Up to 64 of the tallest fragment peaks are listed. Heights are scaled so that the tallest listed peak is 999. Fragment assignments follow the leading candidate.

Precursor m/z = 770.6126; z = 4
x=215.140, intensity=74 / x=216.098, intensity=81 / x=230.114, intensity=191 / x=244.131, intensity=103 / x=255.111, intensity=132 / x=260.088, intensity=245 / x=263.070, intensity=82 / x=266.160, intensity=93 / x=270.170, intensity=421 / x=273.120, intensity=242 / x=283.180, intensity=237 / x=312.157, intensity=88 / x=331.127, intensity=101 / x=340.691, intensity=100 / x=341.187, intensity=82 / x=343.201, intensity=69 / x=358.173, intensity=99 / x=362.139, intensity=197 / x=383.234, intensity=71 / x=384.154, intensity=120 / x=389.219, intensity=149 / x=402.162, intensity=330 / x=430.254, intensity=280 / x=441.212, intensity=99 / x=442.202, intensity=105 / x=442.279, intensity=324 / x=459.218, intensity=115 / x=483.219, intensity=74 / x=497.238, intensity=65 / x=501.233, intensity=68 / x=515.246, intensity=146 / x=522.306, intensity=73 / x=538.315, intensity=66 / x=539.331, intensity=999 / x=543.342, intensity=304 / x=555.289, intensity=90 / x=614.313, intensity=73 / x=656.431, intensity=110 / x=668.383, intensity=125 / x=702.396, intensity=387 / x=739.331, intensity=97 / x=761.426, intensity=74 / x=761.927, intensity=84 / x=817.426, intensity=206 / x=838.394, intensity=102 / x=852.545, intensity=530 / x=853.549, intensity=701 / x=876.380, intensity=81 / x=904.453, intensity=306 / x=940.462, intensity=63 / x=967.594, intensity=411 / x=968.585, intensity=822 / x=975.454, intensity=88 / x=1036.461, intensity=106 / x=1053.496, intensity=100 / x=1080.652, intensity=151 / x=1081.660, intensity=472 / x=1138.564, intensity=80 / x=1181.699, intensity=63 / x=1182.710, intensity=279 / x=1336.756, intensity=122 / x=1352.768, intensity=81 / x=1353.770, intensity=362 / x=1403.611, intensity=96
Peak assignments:
ion	m/z
b3	260.088
y5²⁺	270.170
PGK internal	283.180
b4	331.127
VDM[+15.9949] internal	362.139
b5-H2O	384.154
b5	402.162
y4	442.279
b6-H2O	497.238
b6	515.246
y5-NH3	522.306
y5	539.331
b7	614.313
y6	702.396
PGKPMC[+125.0477] internal	739.331
y7	817.426
b9	876.380
y8	904.453
b10	975.454
y10	1138.564
Peptide: SGDAAIVDM[+15.9949]VPGKPMC[+125.0477]VESFSDYPPLGR [90%]

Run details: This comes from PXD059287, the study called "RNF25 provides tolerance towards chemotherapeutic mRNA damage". Sample source (organism): Homo sapiens. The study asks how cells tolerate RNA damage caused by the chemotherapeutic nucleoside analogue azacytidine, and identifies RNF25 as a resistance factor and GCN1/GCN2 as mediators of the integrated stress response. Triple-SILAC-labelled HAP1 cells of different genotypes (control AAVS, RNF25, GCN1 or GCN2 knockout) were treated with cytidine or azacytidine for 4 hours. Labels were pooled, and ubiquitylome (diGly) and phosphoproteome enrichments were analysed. Sample conditions: strain: HAP1; material: cells; dose: 5 µM; time: 4 hours; extract: diGly (ubiquitin remnant) peptide enrichment. Enzyme: trypsin. Mass spectrometer: Q Exactive Plus. Fragmentation method: HCD.